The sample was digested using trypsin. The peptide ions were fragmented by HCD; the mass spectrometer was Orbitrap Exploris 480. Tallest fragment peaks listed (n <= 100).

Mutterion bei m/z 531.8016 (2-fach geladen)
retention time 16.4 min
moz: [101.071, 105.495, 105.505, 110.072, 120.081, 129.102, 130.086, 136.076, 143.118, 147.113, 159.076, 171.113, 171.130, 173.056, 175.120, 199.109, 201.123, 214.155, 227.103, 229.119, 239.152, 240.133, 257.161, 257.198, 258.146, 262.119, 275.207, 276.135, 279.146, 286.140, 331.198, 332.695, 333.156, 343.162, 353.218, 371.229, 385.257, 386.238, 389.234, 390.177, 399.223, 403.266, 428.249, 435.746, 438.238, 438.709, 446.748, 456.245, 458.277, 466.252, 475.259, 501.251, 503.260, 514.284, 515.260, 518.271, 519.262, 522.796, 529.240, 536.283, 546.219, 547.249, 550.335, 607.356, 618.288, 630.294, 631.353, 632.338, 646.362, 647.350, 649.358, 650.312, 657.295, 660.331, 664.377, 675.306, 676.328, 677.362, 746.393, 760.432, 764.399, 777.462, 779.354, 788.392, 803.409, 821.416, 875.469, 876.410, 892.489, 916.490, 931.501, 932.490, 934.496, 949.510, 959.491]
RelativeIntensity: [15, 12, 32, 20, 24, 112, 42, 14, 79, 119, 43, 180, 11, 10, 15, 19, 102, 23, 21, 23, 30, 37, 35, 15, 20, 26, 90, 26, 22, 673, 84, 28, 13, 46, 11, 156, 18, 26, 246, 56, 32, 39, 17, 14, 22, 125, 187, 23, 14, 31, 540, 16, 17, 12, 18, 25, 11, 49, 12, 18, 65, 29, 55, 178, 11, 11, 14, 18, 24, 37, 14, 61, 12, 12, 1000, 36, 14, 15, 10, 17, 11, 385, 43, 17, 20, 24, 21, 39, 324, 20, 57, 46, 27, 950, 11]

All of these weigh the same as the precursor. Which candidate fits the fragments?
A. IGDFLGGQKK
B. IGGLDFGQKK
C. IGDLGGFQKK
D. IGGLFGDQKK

C fits best. Match counts for b and y ions: 14 for A, 13 for B, 20 for C and 11 for D.

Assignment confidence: 0.99
Assigned peaks: 101.071 = immonium Q, 120.081 = immonium F, 129.102 = y1-18, 130.086 = y1-17, 143.118 = a2, 147.113 = y1, 171.113 = b2, 173.056 = int. GD, 201.123 = int. DL-28, 229.119 = int. DL, 257.161 = int. QK, 257.198 = y2-18, 258.146 = a3, 262.119 = int. GGF, 275.207 = y2, 276.135 = int. FQ, 286.140 = b3, 332.695 = y6^2, 333.156 = int. GFQ, 343.162 = int. GDLG, 371.229 = a4, 385.257 = y3-18, 386.238 = y3-17, 389.234 = y7^2, 390.177 = int. GGFQ, 399.223 = b4, 403.266 = y3, 428.249 = a5, 438.238 = b5-18, 446.748 = y8^2, 456.245 = b5, 466.252 = y9-18^2, 475.259 = y9^2, 522.796 = parent-18^2, 550.335 = y4, 607.356 = y5, 632.338 = a7, 647.350 = y6-17, 660.331 = b7, 664.377 = y6, 760.432 = y7-17, 777.462 = y7, 788.392 = b8, 875.469 = y8-17, 892.489 = y8, 916.490 = b9, 931.501 = y9-18, 932.490 = y9-17, 949.510 = y9